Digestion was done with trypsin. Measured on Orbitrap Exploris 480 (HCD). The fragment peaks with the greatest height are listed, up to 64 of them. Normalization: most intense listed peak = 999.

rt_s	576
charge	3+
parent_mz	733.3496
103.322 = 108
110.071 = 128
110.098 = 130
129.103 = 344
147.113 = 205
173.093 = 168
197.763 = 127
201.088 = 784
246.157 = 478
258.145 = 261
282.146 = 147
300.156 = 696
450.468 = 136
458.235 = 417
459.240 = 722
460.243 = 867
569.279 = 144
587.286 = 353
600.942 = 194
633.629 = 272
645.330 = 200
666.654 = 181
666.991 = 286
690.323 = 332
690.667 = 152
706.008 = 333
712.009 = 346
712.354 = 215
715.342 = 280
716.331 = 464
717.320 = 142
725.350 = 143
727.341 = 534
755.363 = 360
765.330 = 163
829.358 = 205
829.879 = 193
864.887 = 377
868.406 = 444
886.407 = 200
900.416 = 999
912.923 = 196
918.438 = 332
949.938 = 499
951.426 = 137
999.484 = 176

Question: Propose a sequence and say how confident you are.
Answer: EAVVAAKEETM(ox)HMHNEVEK
ID confidence: probable, 90%
Other contenders: EAVVAAKEETMHM(ox)HNEVEK, outside chance, 5%

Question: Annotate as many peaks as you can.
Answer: 147.113 [y1 +K], 755.363 [y6], 886.407 [y7 +M], 765.330 [y12++], 829.358 [y13++ +K], 864.887 [y14++ +A], 900.416 [y15++ +A], 949.938 [y16++ +V], 633.629 [y16+++], 999.484 [y17++ +V], 666.654 [y17+++], 201.088 [b2 +EA], 300.156 [b3 +V], 129.103 [y1-H2O], 258.145 [y2-H2O], 868.406 [y7-H2O], 282.146 [b3-H2O], 173.093 [a2], 727.341 [precursor-H2O+++], 110.071 [imm(H)], 666.991 [y17+++ 13C]